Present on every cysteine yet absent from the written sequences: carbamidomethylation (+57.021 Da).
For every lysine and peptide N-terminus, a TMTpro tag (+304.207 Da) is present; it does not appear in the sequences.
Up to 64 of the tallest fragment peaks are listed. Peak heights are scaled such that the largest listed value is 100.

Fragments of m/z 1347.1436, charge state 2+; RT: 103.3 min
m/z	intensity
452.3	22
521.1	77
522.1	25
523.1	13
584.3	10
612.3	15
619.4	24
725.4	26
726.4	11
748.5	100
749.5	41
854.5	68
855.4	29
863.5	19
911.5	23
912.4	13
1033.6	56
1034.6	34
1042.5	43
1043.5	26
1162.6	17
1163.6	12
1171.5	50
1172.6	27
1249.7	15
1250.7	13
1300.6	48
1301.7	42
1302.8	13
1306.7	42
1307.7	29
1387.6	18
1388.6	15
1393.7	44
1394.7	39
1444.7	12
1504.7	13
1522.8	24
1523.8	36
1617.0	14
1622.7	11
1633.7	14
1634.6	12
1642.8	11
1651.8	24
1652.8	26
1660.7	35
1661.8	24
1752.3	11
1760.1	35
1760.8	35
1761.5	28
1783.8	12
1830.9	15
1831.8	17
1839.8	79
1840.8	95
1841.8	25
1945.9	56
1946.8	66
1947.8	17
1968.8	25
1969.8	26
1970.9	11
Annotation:
619.4  y5
748.5  y6
863.5  y7
1033.6  y9
1162.6  y10
1249.7  y11
1306.7  y12
1393.7  y13
1522.8  y14
1651.8  y15
1839.8  y17
1968.8  y18
452.3  b1
612.3  b2
725.4  b3
854.5  b4
911.5  b5
1042.5  b6
1171.5  b7
1300.6  b8
1387.6  b9
1444.7  b10
1660.7  b12
1830.9  b14
1945.9  b15
1504.7  y14-H2O
1633.7  y15-H2O
1642.8  b12-H2O
584.3  a2
726.4  b3 iso1
749.5  y6 iso1
855.4  b4 iso1
912.4  b5 iso1
1034.6  y9 iso1
1043.5  b6 iso1
1163.6  y10 iso1
1172.6  b7 iso1
1250.7  y11 iso1
1301.7  b8 iso1
1307.7  y12 iso1
1388.6  b9 iso1
1394.7  y13 iso1
1634.6  y15-H2O iso1
1652.8  y15 iso1
1661.8  b12 iso1
1831.8  b14 iso1
1840.8  y17 iso1
1946.8  b15 iso1
1969.8  y18 iso1
Matches: {"FCLEGMEESGSEGLDELIFAR": "high"}
Modified residues: only the fixed ones
Chemical formula: C110[13C]7H182N26[15N]2O40S2
Calculated mass: 2692.2685 Da
Matched intensity: 81%
Bond coverage: 15 of 20
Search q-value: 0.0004
Species: Homo sapiens
Measured neutral mass: 2692.273 Da

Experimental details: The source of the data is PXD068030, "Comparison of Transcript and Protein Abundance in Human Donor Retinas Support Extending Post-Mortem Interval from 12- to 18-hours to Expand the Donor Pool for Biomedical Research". The sample is from Homo sapiens. The sample: material: retina (macular punch inferior to fovea); mixed in multiplex: post-mortem interval 12 h and 18 h, 7 donors; fraction: high pH fraction 22% acetonitrile. The protease used was trypsin. The peptide ions were fragmented by CID; the mass spectrometer was Orbitrap Eclipse. MS2 resolution: low (0.5 m/z tolerance).